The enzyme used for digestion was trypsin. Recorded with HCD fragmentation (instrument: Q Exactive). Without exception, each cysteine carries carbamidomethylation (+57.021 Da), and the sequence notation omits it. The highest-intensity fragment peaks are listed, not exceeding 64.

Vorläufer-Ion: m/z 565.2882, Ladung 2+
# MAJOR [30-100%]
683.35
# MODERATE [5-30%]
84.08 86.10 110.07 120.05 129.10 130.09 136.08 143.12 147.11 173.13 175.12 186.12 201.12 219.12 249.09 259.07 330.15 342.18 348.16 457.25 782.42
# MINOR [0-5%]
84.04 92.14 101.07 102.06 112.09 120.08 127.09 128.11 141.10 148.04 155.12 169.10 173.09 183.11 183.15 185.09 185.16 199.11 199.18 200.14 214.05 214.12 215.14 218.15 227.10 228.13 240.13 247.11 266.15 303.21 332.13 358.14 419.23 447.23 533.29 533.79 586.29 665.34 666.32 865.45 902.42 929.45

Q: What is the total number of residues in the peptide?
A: The peptide is 11 residues long.

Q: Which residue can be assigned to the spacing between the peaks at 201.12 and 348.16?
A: A difference of 147.04 is observed; it matches methionine (M) with oxidation, residue mass 147.04.

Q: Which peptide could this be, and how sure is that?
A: VTM[Oxidation]VPEGPAGR (firm, 99%)

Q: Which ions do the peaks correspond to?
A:
- y1, 175.12
- y5, 457.25
- y6, 586.29
- y7, 683.35
- y7++, 342.18
- y8, 782.42
- y9, 929.45
- b2, 201.12
- b3, 348.16
- b4, 447.23
- y7-H2O, 665.34
- y7-NH3, 666.32
- y9-CH4SO, 865.45
- b2-H2O, 183.11
- b3-H2O, 330.15
- a2, 173.13
- a4, 419.23
- p-CH4SO++, 533.29
- internal-PA-CO, 141.10
- internal-PA, 169.10
- internal-PE-CO, 199.11
- internal-M[Oxidation]V-CO, 219.12
- internal-PE, 227.10
- internal-M[Oxidation]V, 247.11
- internal-TM[Oxidation], 249.09
- immonium E-H2O, 84.04
- immonium E, 102.06
- immonium R-NH3, 112.09
- p-CH4SO++ 13C, 533.79